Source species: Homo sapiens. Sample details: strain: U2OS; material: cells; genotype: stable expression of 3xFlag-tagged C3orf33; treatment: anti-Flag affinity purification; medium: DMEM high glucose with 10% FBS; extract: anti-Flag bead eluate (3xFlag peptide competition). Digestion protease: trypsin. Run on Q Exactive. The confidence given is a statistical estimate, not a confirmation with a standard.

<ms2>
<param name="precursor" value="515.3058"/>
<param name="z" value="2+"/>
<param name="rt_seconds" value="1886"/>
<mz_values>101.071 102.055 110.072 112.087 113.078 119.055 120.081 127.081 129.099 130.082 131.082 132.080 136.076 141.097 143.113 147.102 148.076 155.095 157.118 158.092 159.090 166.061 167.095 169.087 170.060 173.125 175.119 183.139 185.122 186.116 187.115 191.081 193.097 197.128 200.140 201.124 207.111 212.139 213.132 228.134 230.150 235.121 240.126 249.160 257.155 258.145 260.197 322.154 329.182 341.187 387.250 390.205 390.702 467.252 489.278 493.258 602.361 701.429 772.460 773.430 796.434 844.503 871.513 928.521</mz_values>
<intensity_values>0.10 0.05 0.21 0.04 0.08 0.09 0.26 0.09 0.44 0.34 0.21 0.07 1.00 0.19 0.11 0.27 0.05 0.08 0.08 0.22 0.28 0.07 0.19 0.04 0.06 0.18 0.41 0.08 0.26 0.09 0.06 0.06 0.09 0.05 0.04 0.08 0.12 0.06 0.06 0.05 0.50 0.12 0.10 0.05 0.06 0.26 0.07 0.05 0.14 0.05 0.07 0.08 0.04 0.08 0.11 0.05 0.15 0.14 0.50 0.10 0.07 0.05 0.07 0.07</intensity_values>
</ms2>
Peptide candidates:
#1 (cam)-TVAVIGGISR (55%)
Measured neutral mass: 1028.597 Da
Annotation: 230.150 a2 | 772.460 y8 | 175.119 y1 | 258.145 b2 | 158.092 y1-17 | 131.082 a1 | 602.361 y6 | 329.182 b3 | 701.429 y7 | 489.278 y5 | 228.134 int(IGG) | 112.087 R-17 immonium